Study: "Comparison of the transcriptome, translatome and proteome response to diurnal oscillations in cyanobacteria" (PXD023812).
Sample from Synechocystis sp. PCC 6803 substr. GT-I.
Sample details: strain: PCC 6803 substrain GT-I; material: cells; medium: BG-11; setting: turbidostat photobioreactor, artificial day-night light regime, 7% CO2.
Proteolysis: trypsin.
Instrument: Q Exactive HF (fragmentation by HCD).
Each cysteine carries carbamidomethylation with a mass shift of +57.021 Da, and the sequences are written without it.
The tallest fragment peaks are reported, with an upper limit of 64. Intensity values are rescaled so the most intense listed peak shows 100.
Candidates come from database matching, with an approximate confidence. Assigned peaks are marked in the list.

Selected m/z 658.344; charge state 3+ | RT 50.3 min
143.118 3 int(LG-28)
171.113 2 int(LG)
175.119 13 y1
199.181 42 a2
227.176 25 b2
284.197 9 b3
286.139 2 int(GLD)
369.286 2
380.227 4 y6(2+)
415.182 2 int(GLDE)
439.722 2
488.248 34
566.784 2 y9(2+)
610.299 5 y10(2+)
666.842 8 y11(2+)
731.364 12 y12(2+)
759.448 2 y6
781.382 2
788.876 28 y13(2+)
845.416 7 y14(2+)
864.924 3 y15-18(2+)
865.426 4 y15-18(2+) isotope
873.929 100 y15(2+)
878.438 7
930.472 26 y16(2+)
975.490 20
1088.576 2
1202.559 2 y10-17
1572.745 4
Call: ILGLDELSEEDRLTVDR, high
Elemental formula: C83H141N23O32
Calculated monoisotopic mass: 1972.0113 Da
Taxon: Synechocystis sp.
Peptide ends: one end was not made by the enzyme